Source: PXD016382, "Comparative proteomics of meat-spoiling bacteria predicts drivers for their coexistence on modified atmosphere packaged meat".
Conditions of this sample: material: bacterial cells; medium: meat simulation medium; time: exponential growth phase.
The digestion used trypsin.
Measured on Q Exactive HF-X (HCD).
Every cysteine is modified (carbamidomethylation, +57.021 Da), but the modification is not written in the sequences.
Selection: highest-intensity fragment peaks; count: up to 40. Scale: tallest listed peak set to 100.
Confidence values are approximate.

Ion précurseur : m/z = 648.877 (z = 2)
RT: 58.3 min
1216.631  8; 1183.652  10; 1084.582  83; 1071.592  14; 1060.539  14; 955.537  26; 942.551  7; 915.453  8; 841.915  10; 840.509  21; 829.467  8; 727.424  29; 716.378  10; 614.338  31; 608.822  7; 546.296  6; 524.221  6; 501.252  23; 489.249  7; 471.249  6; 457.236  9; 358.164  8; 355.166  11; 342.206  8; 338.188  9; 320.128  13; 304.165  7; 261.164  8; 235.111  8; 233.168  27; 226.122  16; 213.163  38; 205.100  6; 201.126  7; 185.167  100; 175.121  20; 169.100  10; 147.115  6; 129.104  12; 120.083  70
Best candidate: LVEDLLLYYR
Probability: 0.90
Next best: none
Chemical formula: C62H97N13O17
Monoisotopic mass: 1295.7125 Da
Explained intensity: 58%
Measured neutral mass: 1295.739 Da
Residues the ladder does not order: none
Fragment matches: 175.121 = y1 | 185.167 = a2 | 213.163 = b2 | 338.188 = y2 | 342.206 = b3 | 358.164 = internal EDL | 457.236 = b4 | 471.249 = internal EDLL | 501.252 = y3 | 614.338 = y4 | 727.424 = y5 | 840.509 = y6 | 955.537 = y7 | 1084.582 = y8 | 1183.652 = y9